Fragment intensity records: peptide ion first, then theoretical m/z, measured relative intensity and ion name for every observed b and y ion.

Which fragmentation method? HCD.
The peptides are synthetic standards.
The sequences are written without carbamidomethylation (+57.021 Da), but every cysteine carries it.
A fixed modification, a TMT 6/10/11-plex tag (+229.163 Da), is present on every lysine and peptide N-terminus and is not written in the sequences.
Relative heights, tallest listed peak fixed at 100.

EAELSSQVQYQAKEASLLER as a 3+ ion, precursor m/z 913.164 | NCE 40
175.12 = 65 "y1"
304.16 = 8 "y2"
359.21 = 56 "b1"
417.25 = 7 "y3"
430.25 = 29 "b2"
530.33 = 9 "y4"
559.29 = 100 "b3"
587.85 = 5 "y8 2+"
617.36 = 13 "y5"
623.37 = 6 "y9 2+"
672.38 = 63 "b4"
687.40 = 7 "y10 2+"
688.40 = 38 "y6"
759.41 = 47 "b5"
768.93 = 5 "y11 2+"
817.44 = 19 "y7"
832.96 = 6 "y12 2+"
846.44 = 27 "b6"
882.50 = 7 "y13 2+"
961.03 = 5 "b13 2+"
974.50 = 54 "b7"
990.04 = 3 "y15 2+"
1025.55 = 5 "b14 2+"
1033.56 = 5 "y16 2+"
1061.07 = 4 "b15 2+"
1073.57 = 26 "b8"
1104.58 = 5 "b16 2+"
1174.70 = 15 "y8"
1190.14 = 5 "y19 2+"
1201.63 = 16 "b9"
1217.67 = 4 "b18 2+"
1245.74 = 20 "y9"
1282.19 = 7 "b19 2+"
1364.69 = 6 "b10"
1373.80 = 11 "y10"
1536.86 = 13 "y11"
1563.79 = 3 "b12"
1664.92 = 7 "y12"
1763.99 = 3 "y13"

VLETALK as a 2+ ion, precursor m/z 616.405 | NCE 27
329.24 = 100 "b1"
376.28 = 35 "y1"
442.32 = 34 "b2"
489.36 = 24 "y2"
560.40 = 21 "y3"
571.37 = 45 "b3"
661.44 = 46 "y4"
672.41 = 18 "b4"
743.45 = 17 "b5"
790.49 = 23 "y5"
856.53 = 13 "b6"
903.57 = 65 "y6"

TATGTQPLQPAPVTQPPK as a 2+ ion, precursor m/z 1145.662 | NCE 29
331.22 = 3 "b1"
376.28 = 18 "y1"
402.26 = 5 "b2"
473.33 = 7 "y2"
503.30 = 6 "b3"
560.32 = 3 "b4"
570.38 = 100 "y3"
661.37 = 9 "b5"
698.44 = 6 "y4"
751.45 = 3 "y12 2+"
789.43 = 49 "b6"
799.49 = 9 "y5"
886.48 = 2 "b7"
898.56 = 1 "y6"
995.61 = 26 "y7"
999.57 = 17 "b8"
1066.65 = 2 "y8"
1127.63 = 65 "b9"
1163.70 = 43 "y9"
1224.68 = 1 "b10"
1291.76 = 4 "y10"
1295.72 = 22 "b11"
1404.84 = 1 "y11"
1491.84 = 5 "b13"
1501.89 = 19 "y12"
1592.88 = 4 "b14"
1720.94 = 17 "b15"

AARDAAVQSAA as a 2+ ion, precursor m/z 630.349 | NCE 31
161.09 = 10 "y2"
248.12 = 9 "y3"
301.21 = 4 "b1"
357.71 = 4 "b5 2+"
372.24 = 1 "b2"
376.18 = 9 "y4"
393.23 = 9 "b6 2+"
442.76 = 17 "b7 2+"
506.79 = 74 "b8 2+"
550.31 = 99 "b9 2+"
585.83 = 100 "b10 2+"
617.33 = 2 "y7"
643.37 = 15 "b4"
714.41 = 2 "b5"
785.45 = 6 "b6"
884.52 = 14 "b7"
959.49 = 3 "y10"
1012.57 = 11 "b8"
1099.61 = 3 "b9"

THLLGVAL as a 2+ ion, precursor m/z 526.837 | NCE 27
132.10 = 3 "y1"
203.14 = 14 "y2"
302.21 = 1 "y3"
347.73 = 12 "b4 2+"
359.23 = 2 "y4"
376.24 = 100 "b5 2+"
425.77 = 71 "b6 2+"
461.29 = 53 "b7 2+"
468.28 = 8 "b2"
472.31 = 1 "y5"
581.36 = 7 "b3"
694.44 = 6 "b4"
751.47 = 6 "b5"
850.53 = 5 "b6"

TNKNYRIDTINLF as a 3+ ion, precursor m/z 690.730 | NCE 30
166.09 = 29 "y1"
279.17 = 21 "y2"
393.21 = 2 "y3"
401.76 = 2 "b3 2+"
458.78 = 2 "b4 2+"
618.37 = 2 "b6 2+"
732.42 = 19 "b8 2+"
782.95 = 13 "b9 2+"
839.49 = 18 "b10 2+"
896.51 = 100 "b11 2+"
953.05 = 19 "b12 2+"

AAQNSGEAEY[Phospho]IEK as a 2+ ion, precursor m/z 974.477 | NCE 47
301.21 = 100 "b1"
372.24 = 57 "b2"
376.28 = 40 "y1"
500.30 = 35 "b3"
505.32 = 21 "y2"
614.35 = 22 "b4"
618.40 = 8 "y3"
701.38 = 10 "b5"
758.40 = 12 "b6"
887.44 = 21 "b7"
958.48 = 9 "b8"
1087.52 = 10 "b9"

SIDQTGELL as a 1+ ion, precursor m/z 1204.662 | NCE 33
317.20 = 22 "b1"
430.29 = 19 "b2"
545.31 = 100 "b3"
673.37 = 37 "b4"
774.42 = 27 "b5"
831.44 = 15 "b6"
888.47 = 1 "y8"
960.48 = 65 "b7"
1073.57 = 31 "b8"

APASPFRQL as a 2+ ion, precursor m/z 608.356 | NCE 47
132.10 = 5 "y1"
260.16 = 5 "y2"
301.21 = 100 "b1"
398.26 = 11 "b2"
416.26 = 6 "y3"
469.30 = 39 "b3"
478.78 = 7 "b7 2+"
542.81 = 2 "b8 2+"
556.33 = 81 "b4"
563.33 = 2 "y4"
660.38 = 14 "y5"
747.41 = 7 "y6"
800.45 = 7 "b6"
818.45 = 11 "y7"
915.50 = 23 "y8"

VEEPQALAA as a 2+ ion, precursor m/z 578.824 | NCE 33
161.09 = 16 "y2"
274.18 = 4 "y3"
329.24 = 3 "b1"
458.28 = 6 "b2"
587.32 = 83 "b3"
684.38 = 10 "b4"
812.44 = 38 "b5"
883.47 = 100 "b6"
996.56 = 12 "b7"

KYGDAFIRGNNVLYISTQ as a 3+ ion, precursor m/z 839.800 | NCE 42
147.08 = 100 "y1"
248.12 = 43 "y2"
294.22 = 6 "b1 2+"
335.16 = 4 "y3"
375.75 = 2 "b2 2+"
404.26 = 3 "b3 2+"
461.77 = 49 "b4 2+"
497.29 = 10 "b5 2+"
570.83 = 22 "b6 2+"
587.43 = 21 "b1"
627.37 = 24 "b7 2+"
705.42 = 4 "b8 2+"
733.93 = 3 "b9 2+"
750.49 = 3 "b2"
790.95 = 9 "b10 2+"
847.97 = 63 "b11 2+"
897.51 = 36 "b12 2+"
922.54 = 26 "b4"
954.05 = 28 "b13 2+"
993.58 = 3 "b5"
1035.58 = 9 "b14 2+"
1140.65 = 5 "b6"
1253.73 = 3 "b7"